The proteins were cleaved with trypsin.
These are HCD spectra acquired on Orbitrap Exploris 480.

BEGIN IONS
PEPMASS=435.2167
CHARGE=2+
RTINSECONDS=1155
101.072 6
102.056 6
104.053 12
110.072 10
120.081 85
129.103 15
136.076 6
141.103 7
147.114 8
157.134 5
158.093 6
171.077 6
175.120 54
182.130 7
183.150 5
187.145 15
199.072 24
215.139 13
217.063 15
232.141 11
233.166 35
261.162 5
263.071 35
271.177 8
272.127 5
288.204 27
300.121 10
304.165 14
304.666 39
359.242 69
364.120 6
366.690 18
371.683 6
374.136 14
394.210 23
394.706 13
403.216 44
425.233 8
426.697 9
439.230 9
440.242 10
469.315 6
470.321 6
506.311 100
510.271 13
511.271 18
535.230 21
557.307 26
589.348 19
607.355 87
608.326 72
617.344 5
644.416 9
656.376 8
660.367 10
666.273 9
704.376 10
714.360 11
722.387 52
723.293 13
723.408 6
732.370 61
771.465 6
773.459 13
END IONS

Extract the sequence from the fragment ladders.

The precursor ion at m/z 435.2167 carries charge 2+, so its neutral mass is 868.419 Da.

y series, C-terminal residue first, counted from water plus a proton (19.018):
y1 175.120: +156.102 = R
y2 288.204: +113.084 = L/I
y3 359.242: +71.038 = A
y4 506.311: +147.069 = F
y5 607.355: +101.044 = T
y6 722.387: +115.032 = D
From the final y ion to the whole peptide (MH+): 147.04 = M(+15.99)

Take a proton (1.007) as the start and read the b series from the N-terminus:
b2 263.071: +262.064 = a gap that could be D + M(+15.99), or M + M
b3 364.120: +101.049 = T

The matched peptide reads M[Oxidation]DTFAIR and has a calculated mass of 868.411 Da. These steps cannot tell L from I.

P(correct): 0.99
Peaks accounted for:
506.311 y4
607.355 y5
120.081 imm F
359.242 y3
175.120 y1
722.387 y6
403.216 p-CH4SO²⁺
263.071 b2
288.204 y2
199.072 b2-CH4SO
589.348 y5-H2O
104.053 imm M
300.121 b3-CH4SO
704.376 y6-H2O
426.697 p-NH3²⁺
271.177 y2-NH3
364.120 b3
158.093 y1-NH3